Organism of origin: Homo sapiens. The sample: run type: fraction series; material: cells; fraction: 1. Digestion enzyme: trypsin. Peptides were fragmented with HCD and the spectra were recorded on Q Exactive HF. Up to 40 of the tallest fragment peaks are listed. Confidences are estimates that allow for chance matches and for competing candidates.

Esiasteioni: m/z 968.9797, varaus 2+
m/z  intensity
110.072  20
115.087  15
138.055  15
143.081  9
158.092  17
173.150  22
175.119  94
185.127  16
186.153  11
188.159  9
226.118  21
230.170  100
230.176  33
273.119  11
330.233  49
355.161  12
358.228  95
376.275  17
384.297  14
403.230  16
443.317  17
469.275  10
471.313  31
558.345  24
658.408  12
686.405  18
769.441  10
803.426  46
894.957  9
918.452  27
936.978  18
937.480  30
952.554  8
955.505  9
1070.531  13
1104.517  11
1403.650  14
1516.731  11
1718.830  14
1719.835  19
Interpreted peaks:
* 175.119 = y1 +R
* 403.230 = y3 +LD
* 803.426 = y7
* 918.452 = y8 +D
* 1104.517 = y10 +AD
* 358.228 = b1 +(tmt)-Q
* 471.313 = b2 +I
* 558.345 = b3 +S
* 686.405 = b4 +Q
* 158.092 = y1-NH3
* 273.119 = y2-NH3
* 769.441 = b5-CH4SO
* 955.505 = b7-CH4SO
* 1070.531 = b8-CH4SO
* 330.233 = a1
* 443.317 = a2
* 658.408 = a4
* 936.978 = p-CH4SO^2
* 230.170 = whole tag
* 937.480 = p-CH4SO^2 13C
ID: (tmt)-QISQM(ox)ADDTVAELDR (0.99)
Molecular formula: C76[13C]4H134N21[15N]O31S | Source protein: Ribosome-recycling factor, mitochondrial (MRRF, Q96E11) | Taxon: Homo sapiens | Residues whose order the peaks leave open: A6-D7, T9-E12, L13-D14